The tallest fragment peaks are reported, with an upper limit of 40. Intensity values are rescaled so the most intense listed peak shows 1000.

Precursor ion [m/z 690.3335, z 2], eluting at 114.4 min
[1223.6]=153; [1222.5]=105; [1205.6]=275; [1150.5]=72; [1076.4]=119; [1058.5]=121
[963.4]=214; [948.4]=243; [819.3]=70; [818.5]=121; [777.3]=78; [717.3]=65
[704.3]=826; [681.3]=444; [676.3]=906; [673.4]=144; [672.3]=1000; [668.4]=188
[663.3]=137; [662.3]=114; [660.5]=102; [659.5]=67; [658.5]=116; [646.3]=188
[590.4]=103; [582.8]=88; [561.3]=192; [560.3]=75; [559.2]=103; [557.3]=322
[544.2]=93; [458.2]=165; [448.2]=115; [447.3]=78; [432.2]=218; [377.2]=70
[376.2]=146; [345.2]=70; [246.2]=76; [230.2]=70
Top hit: (+229.16)-SDEDTWIER
Probability correct: 0.99
Modified residues: a TMT 6/10/11-plex tag on the N-terminus
Molecular formula: C56[13C]4H91N14[15N]O22
Monoisotopic mass: 1378.6568 Da
Cleavages seen: 7 of 8
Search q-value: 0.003
Protein match: Neurobeachin-like 1 (Nbeal1, A0A8I6AQT8)
Peak assignments:
b2+	432.2
b3+	561.3
b4+	676.3
parent-H2O++	681.3
y5+	704.3
b5+	777.3
y7+	948.4
b6+	963.4
b7-H2O+	1058.5
b7+	1076.4
b8+	1205.6

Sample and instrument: Organism of origin: Rattus norvegicus. Conditions of this sample: strain: Han Wistar (RjHan:WI); time: 12 weeks on diet; diet: CDAA and CSAA animals mixed in one TMT plex. Protease used: trypsin. The peptide ions were fragmented by CID; the mass spectrometer was Orbitrap Fusion Lumos. Fragment m/z values are accurate only to about 0.5.